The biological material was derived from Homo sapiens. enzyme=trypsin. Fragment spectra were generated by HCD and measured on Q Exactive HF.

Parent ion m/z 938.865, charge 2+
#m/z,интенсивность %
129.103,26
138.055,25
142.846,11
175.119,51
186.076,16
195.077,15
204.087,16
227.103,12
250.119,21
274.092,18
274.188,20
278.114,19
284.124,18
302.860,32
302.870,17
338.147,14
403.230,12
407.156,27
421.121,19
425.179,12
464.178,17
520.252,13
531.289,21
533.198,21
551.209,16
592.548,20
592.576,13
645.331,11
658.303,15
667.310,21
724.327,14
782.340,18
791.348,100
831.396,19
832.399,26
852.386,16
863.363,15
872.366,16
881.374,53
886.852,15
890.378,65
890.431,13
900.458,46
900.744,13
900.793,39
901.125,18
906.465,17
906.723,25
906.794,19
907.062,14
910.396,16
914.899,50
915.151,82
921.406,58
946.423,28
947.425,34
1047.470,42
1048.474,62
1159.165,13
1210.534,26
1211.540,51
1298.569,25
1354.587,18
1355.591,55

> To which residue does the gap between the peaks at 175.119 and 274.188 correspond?
The residue matching the gap of 99.069 is valine (V), residue mass 99.068.

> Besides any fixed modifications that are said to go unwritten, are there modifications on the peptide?
Yes, namely phosphorylation on S2.

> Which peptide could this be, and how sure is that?
ES[Phospho]PEGSYTDDANQEVR (prob. 98%)

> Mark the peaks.
y1 175.12 | y9 1047.47 | y8 946.42 | y10 1210.53 | y4 531.29 | y2 274.19 | y7 831.40 | y12 1354.59 | y3 403.23 | y5 645.33

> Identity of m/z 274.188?
m/z 274.188 is labelled y2, which refers to the last 2 residues (VR), charge 1+.